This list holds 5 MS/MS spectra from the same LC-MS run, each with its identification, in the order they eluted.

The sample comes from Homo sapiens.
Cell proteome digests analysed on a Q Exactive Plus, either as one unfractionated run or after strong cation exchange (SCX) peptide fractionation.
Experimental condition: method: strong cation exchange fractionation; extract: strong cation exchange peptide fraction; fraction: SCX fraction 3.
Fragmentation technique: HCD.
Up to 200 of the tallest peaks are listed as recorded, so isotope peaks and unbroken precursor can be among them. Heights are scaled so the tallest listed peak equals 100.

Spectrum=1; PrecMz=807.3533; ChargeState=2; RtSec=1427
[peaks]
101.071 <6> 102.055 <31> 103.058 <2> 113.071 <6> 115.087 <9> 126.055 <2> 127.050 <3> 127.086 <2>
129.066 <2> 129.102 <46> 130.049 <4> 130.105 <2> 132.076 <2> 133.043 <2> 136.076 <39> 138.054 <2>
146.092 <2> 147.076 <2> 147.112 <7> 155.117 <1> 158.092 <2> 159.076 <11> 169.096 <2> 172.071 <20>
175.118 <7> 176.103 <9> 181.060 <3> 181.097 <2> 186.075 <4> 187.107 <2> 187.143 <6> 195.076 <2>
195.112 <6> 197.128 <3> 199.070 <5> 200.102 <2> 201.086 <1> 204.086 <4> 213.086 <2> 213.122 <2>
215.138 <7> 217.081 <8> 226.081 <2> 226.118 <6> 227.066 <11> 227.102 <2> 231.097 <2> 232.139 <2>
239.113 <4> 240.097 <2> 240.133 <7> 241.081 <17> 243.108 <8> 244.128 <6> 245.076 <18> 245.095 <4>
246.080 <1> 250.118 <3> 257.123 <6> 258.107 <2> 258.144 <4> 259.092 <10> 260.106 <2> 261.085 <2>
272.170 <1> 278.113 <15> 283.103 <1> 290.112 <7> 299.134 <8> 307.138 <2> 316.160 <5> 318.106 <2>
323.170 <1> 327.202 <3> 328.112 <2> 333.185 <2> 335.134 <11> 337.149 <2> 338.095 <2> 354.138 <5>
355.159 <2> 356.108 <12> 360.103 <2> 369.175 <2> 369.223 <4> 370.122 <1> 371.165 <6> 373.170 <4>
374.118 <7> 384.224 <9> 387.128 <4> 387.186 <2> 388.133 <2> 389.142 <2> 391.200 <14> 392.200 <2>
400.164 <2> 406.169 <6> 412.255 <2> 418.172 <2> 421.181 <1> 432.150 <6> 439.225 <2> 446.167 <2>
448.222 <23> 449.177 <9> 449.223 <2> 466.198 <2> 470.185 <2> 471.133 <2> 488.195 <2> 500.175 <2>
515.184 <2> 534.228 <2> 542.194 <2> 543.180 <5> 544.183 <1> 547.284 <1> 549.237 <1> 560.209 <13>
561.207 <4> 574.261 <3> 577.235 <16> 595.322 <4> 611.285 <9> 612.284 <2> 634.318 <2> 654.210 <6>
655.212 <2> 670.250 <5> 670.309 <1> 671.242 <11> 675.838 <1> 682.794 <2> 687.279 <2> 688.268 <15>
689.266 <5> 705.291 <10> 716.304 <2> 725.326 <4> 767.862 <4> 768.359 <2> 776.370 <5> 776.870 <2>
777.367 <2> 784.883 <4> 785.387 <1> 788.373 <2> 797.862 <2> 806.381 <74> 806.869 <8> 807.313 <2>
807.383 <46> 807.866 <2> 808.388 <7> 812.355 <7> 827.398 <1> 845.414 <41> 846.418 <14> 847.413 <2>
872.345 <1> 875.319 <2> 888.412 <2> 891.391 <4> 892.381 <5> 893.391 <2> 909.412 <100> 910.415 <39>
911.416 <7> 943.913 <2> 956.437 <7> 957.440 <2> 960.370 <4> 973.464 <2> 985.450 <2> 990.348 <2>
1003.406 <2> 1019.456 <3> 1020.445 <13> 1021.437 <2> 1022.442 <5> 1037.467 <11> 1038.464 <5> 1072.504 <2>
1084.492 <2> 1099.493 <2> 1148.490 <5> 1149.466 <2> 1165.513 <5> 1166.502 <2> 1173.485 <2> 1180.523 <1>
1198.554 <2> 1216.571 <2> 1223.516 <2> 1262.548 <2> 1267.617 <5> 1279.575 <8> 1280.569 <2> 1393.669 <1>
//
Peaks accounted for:
mz,ion
101.071,Imm-Q
129.102,y1-H2O+
130.105,y1-H2O+ isotope
136.076,Imm-Y
147.112,y1+
172.071,b2+
226.118,int QP
243.108,int NQ
245.095,int PM[Oxidation]
250.118,int NY-CO
257.123,int QQ
278.113,int NY
299.134,int PSN
307.138,a3+
318.106,b3-NH3+
327.202,y3-CH4SO+
335.134,b3+
371.165,int NQQ
384.224,y4-CH4SO+
391.200,y3+
392.200,y3+ isotope
406.169,int YNQ
421.181,a4+
432.150,b4-NH3+
448.222,y4+
449.177,b4+
449.223,y4+ isotope
534.228,int YNQQ
547.284,y5-CH4SO+
549.237,a5+
560.209,b5-NH3+
561.207,b5-NH3+ isotope
574.261,y10-H2O++
577.235,b5+
611.285,y5+
612.284,y5+ isotope
687.279,b6-H2O+
688.268,b6-NH3+
689.266,b6-NH3+ isotope
705.291,b6+
725.326,y6+
812.355,y7+
845.414,y8-CH4SO+
846.418,y8-CH4SO+ isotope
872.345,b8-NH3+
892.381,y8-NH3+
893.391,y8-NH3+ isotope
909.412,y8+
910.415,y8+ isotope
911.416,y8+ 2nd isotope
1019.456,y9-H2O+
1020.445,y9-NH3+
1037.467,y9+
1038.464,y9+ isotope
1149.466,b10-NH3+
1223.516,b11+
1262.548,y11-NH3+
1279.575,y11+
1280.569,y11+ isotope
Assignment: GNYNQQPSNYGPM[Oxidation]K
Confidence: 0.99
Lower-ranked matches: none found
Modified residues: oxidation on M13
Species: Homo sapiens
Neutral mass: 1612.692 Da

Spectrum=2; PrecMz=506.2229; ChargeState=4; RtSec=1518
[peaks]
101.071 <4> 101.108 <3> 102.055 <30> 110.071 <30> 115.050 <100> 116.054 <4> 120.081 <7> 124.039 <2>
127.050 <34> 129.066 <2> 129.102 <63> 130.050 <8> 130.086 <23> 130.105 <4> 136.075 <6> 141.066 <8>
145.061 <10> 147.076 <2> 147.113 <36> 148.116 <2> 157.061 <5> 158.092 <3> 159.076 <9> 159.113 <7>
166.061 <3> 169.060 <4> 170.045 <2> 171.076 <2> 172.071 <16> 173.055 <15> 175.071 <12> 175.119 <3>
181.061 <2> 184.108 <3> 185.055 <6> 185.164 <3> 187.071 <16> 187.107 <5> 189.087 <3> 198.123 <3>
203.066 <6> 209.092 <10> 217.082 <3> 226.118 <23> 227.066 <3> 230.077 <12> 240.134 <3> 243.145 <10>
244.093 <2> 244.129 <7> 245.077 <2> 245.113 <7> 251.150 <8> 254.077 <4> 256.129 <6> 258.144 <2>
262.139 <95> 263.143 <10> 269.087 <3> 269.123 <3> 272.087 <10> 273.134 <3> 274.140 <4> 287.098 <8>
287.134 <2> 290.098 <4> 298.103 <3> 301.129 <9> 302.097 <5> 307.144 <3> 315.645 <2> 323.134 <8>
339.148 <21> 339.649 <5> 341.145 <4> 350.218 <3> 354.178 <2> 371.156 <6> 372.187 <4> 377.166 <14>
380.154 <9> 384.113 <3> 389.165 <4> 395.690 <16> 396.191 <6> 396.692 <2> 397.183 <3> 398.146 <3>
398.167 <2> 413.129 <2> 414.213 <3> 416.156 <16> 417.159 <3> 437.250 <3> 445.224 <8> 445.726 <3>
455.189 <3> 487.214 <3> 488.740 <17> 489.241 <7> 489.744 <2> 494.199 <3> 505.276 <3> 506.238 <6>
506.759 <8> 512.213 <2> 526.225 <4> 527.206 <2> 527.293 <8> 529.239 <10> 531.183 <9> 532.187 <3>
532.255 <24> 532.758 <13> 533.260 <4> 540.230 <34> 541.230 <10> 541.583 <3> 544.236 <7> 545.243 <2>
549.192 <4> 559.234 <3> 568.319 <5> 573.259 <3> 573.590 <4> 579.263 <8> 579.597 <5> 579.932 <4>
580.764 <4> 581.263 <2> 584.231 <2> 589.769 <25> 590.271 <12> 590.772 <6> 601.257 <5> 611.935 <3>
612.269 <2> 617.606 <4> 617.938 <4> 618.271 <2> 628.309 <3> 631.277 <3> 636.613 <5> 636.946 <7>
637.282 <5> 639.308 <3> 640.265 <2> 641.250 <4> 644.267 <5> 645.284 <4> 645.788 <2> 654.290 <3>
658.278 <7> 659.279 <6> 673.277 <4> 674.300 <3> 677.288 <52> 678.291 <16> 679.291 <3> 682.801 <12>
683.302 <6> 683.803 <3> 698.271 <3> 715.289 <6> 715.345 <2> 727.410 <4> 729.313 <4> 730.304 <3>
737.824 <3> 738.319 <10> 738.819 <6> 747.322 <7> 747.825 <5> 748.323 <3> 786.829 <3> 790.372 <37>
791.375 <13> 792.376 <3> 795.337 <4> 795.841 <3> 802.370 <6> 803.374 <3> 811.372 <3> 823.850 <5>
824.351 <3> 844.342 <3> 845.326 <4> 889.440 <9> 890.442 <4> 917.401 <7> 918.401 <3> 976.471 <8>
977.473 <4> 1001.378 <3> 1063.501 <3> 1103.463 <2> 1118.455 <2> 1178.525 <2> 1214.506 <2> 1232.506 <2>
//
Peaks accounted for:
mz,ion
101.108,Imm-K
102.055,Imm-E
110.071,Imm-H
115.050,b2+
116.054,b2+ isotope
129.102,y1-H2O+
130.086,y1-NH3+
130.105,y1-H2O+ isotope
136.075,Imm-Y
145.061,int GD-CO
147.076,int SS-CO
147.113,y1+
148.116,y1+ isotope
157.061,int SS-H2O
159.076,int EG-CO
159.113,int SV-CO
169.060,int EG-H2O
172.071,b3+
173.055,int GD
175.071,int SS
185.055,int DS-H2O
187.071,int EG
187.107,int SV
189.087,y3++
203.066,int DS
217.082,int ED-CO
227.066,int ED-H2O
230.077,int DN
240.134,int KE-H2O
243.145,int NK
244.129,y2-H2O+
245.077,int ED
245.113,y2-NH3+
251.150,int IH
256.129,int SSV-H2O
258.144,int KE
262.139,y2+
263.143,y2+ isotope
269.087,b4-H2O+
272.087,int DSS-H2O
273.134,int HY-CO
274.140,int SSV
287.098,b4+
290.098,int DSS
301.129,int HY
302.097,int GED
339.148,y5++
339.649,y5++ isotope
350.218,int VIH
354.178,int NKE-H2O
372.187,int NKE
377.166,y3+
384.113,b5-NH3+
389.165,int DSSV
395.690,y6++
396.191,y6++ isotope
396.692,y6++ 2nd isotope
414.213,int IHY
416.156,int HYD
417.159,int HYD isotope
437.250,int SVIH
445.224,y7++
445.726,y7++ isotope
487.214,int DNKE
488.740,y8++
489.241,y8++ isotope
489.744,y8++ 2nd isotope
512.213,b6-NH3+
529.239,b6+
531.183,int HYDD
532.187,int HYDD isotope
532.255,y9++
532.758,y9++ isotope
533.260,y9++ 2nd isotope
540.230,y4+
541.230,y4+ isotope
579.263,y15+++
579.597,y15+++ isotope
579.932,y15+++ 2nd isotope
580.764,y10-H2O++
581.263,y10-H2O++ isotope
589.769,y10++
590.271,y10++ isotope
590.772,y10++ 2nd isotope
617.606,y16+++
617.938,y16+++ isotope
618.271,y16+++ 2nd isotope
636.613,y17+++
636.946,y17+++ isotope
637.282,y17+++ 2nd isotope
640.265,b7-H2O+
641.250,b7-NH3+
645.284,y11-H2O++
645.788,y11-H2O++ isotope
654.290,y11++
658.278,b7+
659.279,b7+ isotope
677.288,y5+
678.291,y5+ isotope
679.291,y5+ 2nd isotope
682.801,y12++
683.302,y12++ isotope
683.803,y12++ 2nd isotope
698.271,b8-NH3+
738.319,y13-H2O++
738.819,y13-H2O++ isotope
747.322,y13++
747.825,y13++ isotope
748.323,y13++ 2nd isotope
790.372,y6+
791.375,y6+ isotope
792.376,y6+ 2nd isotope
802.370,y14-H2O++
811.372,y14++
844.342,b9+
889.440,y7+
890.442,y7+ isotope
976.471,y8+
977.473,y8+ isotope
1063.501,y9+
1178.525,y10+
1232.506,b13+
Assignment: GGGDNKEGEDSSVIHYDDK
Confidence: 0.99
Lower-ranked matches: none found
Modified residues: none
Species: Homo sapiens
Neutral mass: 2020.862 Da

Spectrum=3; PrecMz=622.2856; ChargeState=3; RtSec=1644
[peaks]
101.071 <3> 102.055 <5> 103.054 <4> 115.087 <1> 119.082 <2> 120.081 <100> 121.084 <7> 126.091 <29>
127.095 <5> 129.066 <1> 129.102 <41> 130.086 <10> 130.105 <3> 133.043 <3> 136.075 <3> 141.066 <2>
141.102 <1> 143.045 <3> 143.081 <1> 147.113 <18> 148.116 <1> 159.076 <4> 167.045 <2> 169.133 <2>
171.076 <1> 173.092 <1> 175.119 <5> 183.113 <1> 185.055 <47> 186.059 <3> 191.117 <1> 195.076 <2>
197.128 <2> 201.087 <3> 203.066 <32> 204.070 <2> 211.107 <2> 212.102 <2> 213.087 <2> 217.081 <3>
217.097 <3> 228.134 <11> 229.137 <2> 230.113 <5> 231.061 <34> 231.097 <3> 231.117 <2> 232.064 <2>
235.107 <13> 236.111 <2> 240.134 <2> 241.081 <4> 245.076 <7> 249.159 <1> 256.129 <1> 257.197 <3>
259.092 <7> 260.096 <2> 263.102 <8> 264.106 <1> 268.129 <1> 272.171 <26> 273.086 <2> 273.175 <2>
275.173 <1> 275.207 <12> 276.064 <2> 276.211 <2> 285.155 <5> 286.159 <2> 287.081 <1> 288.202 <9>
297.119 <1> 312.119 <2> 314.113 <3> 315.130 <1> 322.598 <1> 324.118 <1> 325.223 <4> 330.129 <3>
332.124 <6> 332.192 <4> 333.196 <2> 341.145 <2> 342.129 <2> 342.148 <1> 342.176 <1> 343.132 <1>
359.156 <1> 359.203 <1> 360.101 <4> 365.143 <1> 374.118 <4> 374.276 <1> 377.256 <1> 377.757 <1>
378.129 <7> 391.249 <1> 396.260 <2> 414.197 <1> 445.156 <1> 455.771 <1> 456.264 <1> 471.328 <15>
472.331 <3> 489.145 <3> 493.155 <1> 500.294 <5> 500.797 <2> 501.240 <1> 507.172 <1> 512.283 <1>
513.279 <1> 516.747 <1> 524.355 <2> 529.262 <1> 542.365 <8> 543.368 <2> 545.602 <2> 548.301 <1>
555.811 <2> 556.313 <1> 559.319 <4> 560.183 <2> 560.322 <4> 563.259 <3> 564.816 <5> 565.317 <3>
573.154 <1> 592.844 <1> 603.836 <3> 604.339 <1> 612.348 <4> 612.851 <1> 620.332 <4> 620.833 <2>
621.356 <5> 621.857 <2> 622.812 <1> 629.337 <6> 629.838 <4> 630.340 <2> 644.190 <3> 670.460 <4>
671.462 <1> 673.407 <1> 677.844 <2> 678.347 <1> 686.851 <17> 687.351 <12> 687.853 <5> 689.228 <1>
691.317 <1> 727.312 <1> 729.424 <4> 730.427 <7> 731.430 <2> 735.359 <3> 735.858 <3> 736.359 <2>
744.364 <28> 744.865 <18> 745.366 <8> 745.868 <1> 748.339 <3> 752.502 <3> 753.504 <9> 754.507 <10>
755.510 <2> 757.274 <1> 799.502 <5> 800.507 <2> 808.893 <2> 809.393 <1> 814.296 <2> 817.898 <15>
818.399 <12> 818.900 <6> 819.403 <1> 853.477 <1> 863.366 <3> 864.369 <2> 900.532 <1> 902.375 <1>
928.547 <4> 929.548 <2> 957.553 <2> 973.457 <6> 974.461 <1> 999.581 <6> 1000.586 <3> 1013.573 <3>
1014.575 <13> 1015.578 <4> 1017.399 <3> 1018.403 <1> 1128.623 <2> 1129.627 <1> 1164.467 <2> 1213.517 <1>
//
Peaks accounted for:
mz,ion
102.055,Imm-E
120.081,Imm-F
121.084,Imm-F isotope
129.102,y1-H2O+
130.086,y1-NH3+
130.105,y1-H2O+ isotope
147.113,y1+
148.116,y1+ isotope
169.133,int PV-CO
173.092,int EA-CO
197.128,int PV
201.087,int EA
203.066,a2+
204.070,a2+ isotope
217.081,int DE-CO
231.061,b2+
231.097,int EE-CO
232.064,b2+ isotope
235.107,int DF-CO
236.111,int DF-CO isotope
241.081,int EE-H2O
245.076,int DE
257.197,y2-H2O+
259.092,int EE
260.096,int EE isotope
263.102,int DF
264.106,int DF isotope
275.207,y2+
276.211,y2+ isotope
312.119,int EEA-H2O
325.223,int PVK
330.129,int EEA
360.101,int DDE
374.118,int DEE
374.276,y3+
378.129,b3+
391.249,y7-H2O++
396.260,int KAPV
445.156,int DEEA
455.771,y8-H2O++
456.264,y8-NH3++
471.328,y4+
472.331,y4+ isotope
489.145,int DDEE
493.155,b4+
500.294,y9++
500.797,y9++ isotope
507.172,int FDDE
542.365,y5+
543.368,y5+ isotope
545.602,y14+++
555.811,y10-H2O++
556.313,y10-H2O++ isotope
564.816,y10++
565.317,y10++ isotope
620.332,y11-H2O++
620.833,y11-H2O++ isotope
629.337,y11++
629.838,y11++ isotope
630.340,y11++ 2nd isotope
670.460,y6+
671.462,y6+ isotope
677.844,y12-H2O++
678.347,y12-H2O++ isotope
686.851,y12++
687.351,y12++ isotope
687.853,y12++ 2nd isotope
735.359,y13-H2O++
735.858,y13-H2O++ isotope
736.359,y13-H2O++ 2nd isotope
744.364,y13++
744.865,y13++ isotope
745.366,y13++ 2nd isotope
745.868,y13++ 3rd isotope
799.502,y7+
800.507,y7+ isotope
808.893,y14-H2O++
809.393,y14-H2O++ isotope
817.898,y14++
818.399,y14++ isotope
818.900,y14++ 2nd isotope
819.403,y14++ 3rd isotope
928.547,y8+
929.548,y8+ isotope
999.581,y9+
1000.586,y9+ isotope
1128.623,y10+
1129.627,y10+ isotope
Assignment: DDFDDEEAEEKAPVKK
Confidence: 0.99
Lower-ranked matches: none found
Modified residues: none
Species: Homo sapiens
Neutral mass: 1863.835 Da

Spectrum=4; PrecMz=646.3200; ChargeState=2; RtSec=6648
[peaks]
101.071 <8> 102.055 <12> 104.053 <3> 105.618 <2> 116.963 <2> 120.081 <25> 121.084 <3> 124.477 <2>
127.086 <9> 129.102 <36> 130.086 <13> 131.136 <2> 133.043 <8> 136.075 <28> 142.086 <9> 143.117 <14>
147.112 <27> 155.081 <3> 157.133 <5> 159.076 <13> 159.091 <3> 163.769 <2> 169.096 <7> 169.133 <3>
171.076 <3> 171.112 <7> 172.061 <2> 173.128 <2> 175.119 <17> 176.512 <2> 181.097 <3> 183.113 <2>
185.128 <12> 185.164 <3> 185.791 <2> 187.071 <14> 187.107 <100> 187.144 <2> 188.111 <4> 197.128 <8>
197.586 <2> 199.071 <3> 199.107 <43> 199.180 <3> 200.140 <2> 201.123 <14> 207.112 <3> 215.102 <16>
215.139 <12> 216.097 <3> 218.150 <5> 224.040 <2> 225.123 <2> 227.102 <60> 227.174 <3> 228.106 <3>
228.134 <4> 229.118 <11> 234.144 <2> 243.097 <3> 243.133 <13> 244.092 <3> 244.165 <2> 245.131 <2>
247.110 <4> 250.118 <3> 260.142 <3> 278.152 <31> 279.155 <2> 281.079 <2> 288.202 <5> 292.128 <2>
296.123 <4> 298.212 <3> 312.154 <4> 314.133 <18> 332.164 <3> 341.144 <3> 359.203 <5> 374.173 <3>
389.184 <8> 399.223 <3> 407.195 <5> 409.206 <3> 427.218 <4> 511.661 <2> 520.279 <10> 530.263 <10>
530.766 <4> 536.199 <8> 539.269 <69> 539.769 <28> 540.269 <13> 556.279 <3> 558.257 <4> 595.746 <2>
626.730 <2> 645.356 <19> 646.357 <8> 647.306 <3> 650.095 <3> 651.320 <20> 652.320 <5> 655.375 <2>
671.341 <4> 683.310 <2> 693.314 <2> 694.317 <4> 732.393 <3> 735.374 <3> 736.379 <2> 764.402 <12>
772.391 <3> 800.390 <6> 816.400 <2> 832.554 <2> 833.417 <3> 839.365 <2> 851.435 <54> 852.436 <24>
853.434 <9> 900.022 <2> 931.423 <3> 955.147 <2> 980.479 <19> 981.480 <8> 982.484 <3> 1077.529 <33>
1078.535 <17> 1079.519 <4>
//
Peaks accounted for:
mz,ion
102.055,Imm-E
104.053,Imm-M
129.102,y1-H2O+
130.086,y1-NH3+
147.112,y1+
169.133,int VP-CO
173.128,int SI-CO
183.113,int SI-H2O
187.107,a2+
188.111,a2+ isotope
197.128,int VP
199.107,int PE-CO
201.123,int SI
215.102,b2+
215.139,int LE-CO
225.123,int LE-H2O
227.102,int PE
228.106,int PE isotope
243.133,int LE
245.131,int IM
260.142,y2-H2O+
278.152,y2+
279.155,y2+ isotope
296.123,int PES-H2O
312.154,b3+
314.133,int PES
332.164,int SIM
374.173,int MLE
389.184,y3-H2O+
407.195,y3+
427.218,int PESI
520.279,y4+
530.263,y9-H2O++
530.766,y9-H2O++ isotope
539.269,y9++
539.769,y9++ isotope
540.269,y9++ 2nd isotope
558.257,int PESIM
651.320,y5+
652.320,y5+ isotope
671.341,int PESIML
764.402,y6+
833.417,y7-H2O+
851.435,y7+
852.436,y7+ isotope
853.434,y7+ 2nd isotope
980.479,y8+
981.480,y8+ isotope
982.484,y8+ 2nd isotope
1077.529,y9+
1078.535,y9+ isotope
Assignment: DVPESIMLEMK
Confidence: 0.99
Lower-ranked matches: none found
Modified residues: none
Species: Homo sapiens
Neutral mass: 1290.625 Da

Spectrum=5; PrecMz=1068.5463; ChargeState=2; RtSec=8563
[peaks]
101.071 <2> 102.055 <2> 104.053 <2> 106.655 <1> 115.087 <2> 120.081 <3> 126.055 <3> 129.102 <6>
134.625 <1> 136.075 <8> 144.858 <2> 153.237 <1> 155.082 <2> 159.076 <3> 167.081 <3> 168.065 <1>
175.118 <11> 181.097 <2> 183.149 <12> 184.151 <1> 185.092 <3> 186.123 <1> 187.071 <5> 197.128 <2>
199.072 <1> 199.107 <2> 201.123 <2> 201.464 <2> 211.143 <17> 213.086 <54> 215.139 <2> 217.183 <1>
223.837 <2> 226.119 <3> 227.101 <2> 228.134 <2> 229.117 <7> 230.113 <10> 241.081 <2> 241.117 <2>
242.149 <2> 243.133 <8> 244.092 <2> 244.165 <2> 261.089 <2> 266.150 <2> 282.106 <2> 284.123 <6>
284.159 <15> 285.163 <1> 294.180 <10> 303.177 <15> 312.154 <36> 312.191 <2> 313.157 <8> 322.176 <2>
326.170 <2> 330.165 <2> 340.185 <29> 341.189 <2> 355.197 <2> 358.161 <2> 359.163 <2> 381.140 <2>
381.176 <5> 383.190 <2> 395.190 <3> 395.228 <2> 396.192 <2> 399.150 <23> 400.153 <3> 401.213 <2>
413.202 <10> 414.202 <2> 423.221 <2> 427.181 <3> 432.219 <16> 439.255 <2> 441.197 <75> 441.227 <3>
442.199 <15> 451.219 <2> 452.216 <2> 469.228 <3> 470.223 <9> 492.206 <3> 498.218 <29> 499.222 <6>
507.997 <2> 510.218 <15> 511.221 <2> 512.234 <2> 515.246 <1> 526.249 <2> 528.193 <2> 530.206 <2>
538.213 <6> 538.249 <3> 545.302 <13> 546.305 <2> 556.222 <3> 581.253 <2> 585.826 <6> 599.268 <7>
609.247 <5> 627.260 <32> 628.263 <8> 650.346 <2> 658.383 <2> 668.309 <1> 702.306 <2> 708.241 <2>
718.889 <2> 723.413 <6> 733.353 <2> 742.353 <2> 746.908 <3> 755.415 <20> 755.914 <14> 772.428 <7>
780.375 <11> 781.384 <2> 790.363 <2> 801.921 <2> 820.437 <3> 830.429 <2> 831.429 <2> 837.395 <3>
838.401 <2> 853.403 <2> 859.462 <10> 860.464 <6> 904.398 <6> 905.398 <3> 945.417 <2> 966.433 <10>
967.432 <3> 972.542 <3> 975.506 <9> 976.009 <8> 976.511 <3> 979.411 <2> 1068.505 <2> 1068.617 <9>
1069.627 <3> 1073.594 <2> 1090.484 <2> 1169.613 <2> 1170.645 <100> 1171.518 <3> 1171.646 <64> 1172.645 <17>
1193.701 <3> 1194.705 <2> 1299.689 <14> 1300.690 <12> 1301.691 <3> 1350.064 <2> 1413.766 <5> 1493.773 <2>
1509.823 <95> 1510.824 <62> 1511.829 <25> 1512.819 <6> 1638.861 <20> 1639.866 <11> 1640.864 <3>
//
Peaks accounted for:
mz,ion
101.071,Imm-Q
102.055,Imm-E
159.076,a2+
175.118,y1+
181.097,int PT-H2O
183.149,int PL-CO
184.151,int PL-CO isotope
185.092,int PD-CO
187.071,b2+
197.128,int TL-H2O
199.107,int PT
201.123,int LS
211.143,int PL
213.086,int PD
215.139,int TL
227.101,int EP
228.134,int NI
229.117,int VE
243.133,int LE
284.123,b3+
294.180,int PTL-H2O
303.177,y2+
312.154,int PDV
312.191,int PTL
313.157,int PDV isotope
322.176,int EPL-H2O
326.170,int VEP
340.185,int EPL
341.189,int EPL isotope
381.140,b4-H2O+
383.190,int APDV
399.150,b4+
400.153,b4+ isotope
432.219,y3+
439.255,int VEPL
441.197,int PDVE
442.199,int PDVE isotope
469.228,int EPLE
470.223,a5+
498.218,b5+
499.222,b5+ isotope
538.249,int PDVEP
545.302,y4+
546.305,y4+ isotope
585.826,y10++
599.268,a6+
609.247,b6-H2O+
627.260,b6+
628.263,b6+ isotope
650.346,y11++
658.383,y5+
746.908,y13-NH3++
755.415,y13++
755.914,y13++ isotope
772.428,y6+
837.395,b8+
838.401,b8+ isotope
859.462,y7+
860.464,y7+ isotope
966.433,b9+
967.432,b9+ isotope
972.542,y8+
975.506,y17++
976.009,y17++ isotope
976.511,y17++ 2nd isotope
1073.594,y9+
1170.645,y10+
1171.646,y10+ isotope
1172.645,y10+ 2nd isotope
1299.689,y11+
1300.690,y11+ isotope
1301.691,y11+ 2nd isotope
1509.823,y13+
1510.824,y13+ isotope
1511.829,y13+ 2nd isotope
1638.861,y14+
1639.866,y14+ isotope
1640.864,y14+ 2nd isotope
Assignment: DAPDVEPLEPTLSNIIEQR
Confidence: 0.99
Lower-ranked matches: none found
Modified residues: none
Species: Homo sapiens
Neutral mass: 2135.078 Da